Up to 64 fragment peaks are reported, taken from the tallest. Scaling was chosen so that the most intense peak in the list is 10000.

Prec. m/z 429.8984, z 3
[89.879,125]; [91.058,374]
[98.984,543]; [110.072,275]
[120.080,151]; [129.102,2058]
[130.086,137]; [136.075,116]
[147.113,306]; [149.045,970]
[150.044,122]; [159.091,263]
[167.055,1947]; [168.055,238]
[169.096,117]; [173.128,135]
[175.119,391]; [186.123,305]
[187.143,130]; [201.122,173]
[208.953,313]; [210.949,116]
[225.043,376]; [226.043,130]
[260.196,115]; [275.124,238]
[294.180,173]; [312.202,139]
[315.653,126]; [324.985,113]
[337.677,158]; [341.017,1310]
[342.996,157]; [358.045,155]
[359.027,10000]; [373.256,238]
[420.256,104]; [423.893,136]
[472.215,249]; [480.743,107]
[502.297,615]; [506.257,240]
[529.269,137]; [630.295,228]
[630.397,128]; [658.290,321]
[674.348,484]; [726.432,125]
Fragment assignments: 502.30: y4, 175.12: y1, 658.29: b5, 159.09: Imm-W, 472.22: b4, 373.26: y3, 630.30: a5, 423.89: precursor-H2O^3+, 630.40: y5
Top hit: REEGWKEVVR
Posterior probability: 90%
Mass error: +0.2 ppm
Intensity explained: 10%
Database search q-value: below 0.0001

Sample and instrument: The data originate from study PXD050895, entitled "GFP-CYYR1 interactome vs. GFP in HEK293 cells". The sample under study is from Homo sapiens. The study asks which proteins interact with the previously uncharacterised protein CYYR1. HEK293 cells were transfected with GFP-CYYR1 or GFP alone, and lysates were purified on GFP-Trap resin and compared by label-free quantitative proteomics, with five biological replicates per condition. GFP-Trap pull-down from transfected HEK293 lysates, on-bead trypsin/LysC digestion, C18 StageTip desalting; nanoLC (50 cm C18, 91 min gradient) on Q Exactive HF-X, data-dependent top-20 HCD, label-free quantification. Recorded for this sample: strain: HEK293; material: cell lysate; extract: GFP-Trap affinity pull-down. The protease here was trypsin. For these measurements the instrument was Q Exactive HF-X and fragmentation was done by HCD.